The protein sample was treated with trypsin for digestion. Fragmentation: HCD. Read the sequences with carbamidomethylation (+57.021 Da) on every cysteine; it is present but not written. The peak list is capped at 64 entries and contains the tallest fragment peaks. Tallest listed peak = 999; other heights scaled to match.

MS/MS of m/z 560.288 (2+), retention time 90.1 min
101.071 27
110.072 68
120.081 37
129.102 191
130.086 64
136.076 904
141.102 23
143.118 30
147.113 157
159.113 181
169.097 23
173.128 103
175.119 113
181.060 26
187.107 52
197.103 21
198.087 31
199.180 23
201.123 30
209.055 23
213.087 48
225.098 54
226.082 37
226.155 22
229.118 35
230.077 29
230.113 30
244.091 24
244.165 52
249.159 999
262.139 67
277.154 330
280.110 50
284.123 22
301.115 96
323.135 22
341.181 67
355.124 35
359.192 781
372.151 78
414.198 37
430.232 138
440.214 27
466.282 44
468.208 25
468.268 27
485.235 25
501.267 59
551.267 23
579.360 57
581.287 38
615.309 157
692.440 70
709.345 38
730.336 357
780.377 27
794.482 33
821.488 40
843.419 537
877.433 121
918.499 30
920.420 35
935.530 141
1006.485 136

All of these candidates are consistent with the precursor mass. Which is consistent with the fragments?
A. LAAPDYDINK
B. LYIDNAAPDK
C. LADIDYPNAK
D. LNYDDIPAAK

Answer B: LYIDNAAPDK.

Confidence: very high, 99%
Annotation:
a_2: 249.159
imm Y: 136.076
y_3: 359.192
y_8: 843.419
y_7: 730.336
b_2: 277.154
y_1-H2O: 129.102
y_1: 147.113
y_6: 615.309
y_4: 430.232
y_9: 1006.485
internal DNA: 301.115
internal DNAA: 372.151
y_3-H2O: 341.181
y_2: 262.139
y_1-NH3: 130.086
y_5: 501.267
internal PD: 213.087
internal IDNA: 414.198
internal ID: 229.118
internal ID-CO: 201.123
internal DN: 230.077
internal AP-CO: 141.102
internal AP: 169.097
internal APD: 284.123